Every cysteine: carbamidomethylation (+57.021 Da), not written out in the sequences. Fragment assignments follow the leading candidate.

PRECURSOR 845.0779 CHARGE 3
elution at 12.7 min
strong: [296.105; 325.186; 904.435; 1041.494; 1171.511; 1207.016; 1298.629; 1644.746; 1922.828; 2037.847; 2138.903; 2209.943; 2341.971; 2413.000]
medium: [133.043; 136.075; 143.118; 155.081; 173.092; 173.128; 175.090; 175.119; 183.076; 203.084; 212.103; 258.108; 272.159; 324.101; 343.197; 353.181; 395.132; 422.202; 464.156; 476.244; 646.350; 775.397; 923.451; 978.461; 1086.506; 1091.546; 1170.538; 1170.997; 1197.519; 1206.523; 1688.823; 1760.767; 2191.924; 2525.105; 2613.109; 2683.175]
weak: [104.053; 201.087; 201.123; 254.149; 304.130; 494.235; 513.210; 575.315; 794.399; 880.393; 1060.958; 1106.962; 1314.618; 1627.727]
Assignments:
y6 794.399
y7 +E 923.451
y8 +Y 1086.506
y10 +EV 1314.618
b4 494.235
b8 978.461
b9 +L 1091.546
imm Y 136.075
Sequences that fit:
1. EHQVLQDQLQEVYENYEQIK | 90%
PTMs: none; Formula: C111H169N29O39; Precursor mass error: -0.5 ppm; Backbone bonds with an ion: 7 of 19; Neutral mass: 2532.212 Da; Order not fixed by the main ion series: E1-V4, L5-Q8, E11-V12, N15-K20
Probable second peptide in the scan: EAGICYASIAMATDYDCWKEHEEAVSVDR, charge 4, m/z 844.87; its peaks: y1 175.119, b2 201.087, b3 258.108, y4 476.244, y5 575.315, y6 646.350, y7 775.397, y8 904.435, y9 1041.494, y10 1170.538, y11 1298.629, y13 1644.746, y15 1922.828, y16 2037.847, y17 2138.903, y18 2209.943, y21 2525.105, y23 2683.175

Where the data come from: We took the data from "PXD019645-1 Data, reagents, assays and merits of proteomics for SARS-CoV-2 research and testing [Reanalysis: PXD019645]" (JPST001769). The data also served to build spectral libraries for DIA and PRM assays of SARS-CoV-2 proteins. Digestion of the proteins employed trypsin. Spectrometer: Orbitrap Fusion Lumos.